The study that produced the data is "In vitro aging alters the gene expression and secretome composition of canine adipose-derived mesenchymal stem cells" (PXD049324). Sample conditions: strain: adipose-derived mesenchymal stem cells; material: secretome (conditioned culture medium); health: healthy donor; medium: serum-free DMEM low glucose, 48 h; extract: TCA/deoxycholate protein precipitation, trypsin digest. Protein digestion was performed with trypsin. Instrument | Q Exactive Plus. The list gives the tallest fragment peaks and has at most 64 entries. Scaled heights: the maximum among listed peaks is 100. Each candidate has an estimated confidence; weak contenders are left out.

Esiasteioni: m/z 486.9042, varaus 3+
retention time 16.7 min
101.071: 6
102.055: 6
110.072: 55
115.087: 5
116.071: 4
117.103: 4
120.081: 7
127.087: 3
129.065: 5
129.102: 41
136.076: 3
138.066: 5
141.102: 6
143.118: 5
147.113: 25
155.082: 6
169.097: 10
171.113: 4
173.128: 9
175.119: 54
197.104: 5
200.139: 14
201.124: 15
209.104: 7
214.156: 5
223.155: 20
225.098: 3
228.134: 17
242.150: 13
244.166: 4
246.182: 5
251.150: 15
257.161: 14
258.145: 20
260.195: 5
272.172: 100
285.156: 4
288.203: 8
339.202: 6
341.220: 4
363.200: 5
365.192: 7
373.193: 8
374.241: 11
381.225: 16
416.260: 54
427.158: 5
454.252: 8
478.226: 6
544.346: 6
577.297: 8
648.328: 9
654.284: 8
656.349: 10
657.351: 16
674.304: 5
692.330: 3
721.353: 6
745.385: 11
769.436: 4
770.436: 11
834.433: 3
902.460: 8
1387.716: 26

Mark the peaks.
147.11 y1 +K, 374.24 y3 +VQ, 244.17 y4²⁺ +L, 544.35 y5 +G, 228.13 b2 +NL, 365.19 b3 +H, 654.28 b6 +SSD, 129.10 y1-H2O, 257.16 y2-H2O, 258.15 y2-NH3, 200.14 a2, 285.16 internal NGL, 341.22 internal LVQ, 427.16 internal HSSD, 101.07 imm(Q), 110.07 imm(H)

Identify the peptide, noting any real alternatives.
1. NLHSSDM[+15.9949]NGLVQK (confident)
Likely also present: VEPAVDTSR, charge 2, m/z 487.25; its peaks: 175.12 y1, 363.20 y3, 478.23 y4, 577.30 y5, 648.33 y6, 745.39 y7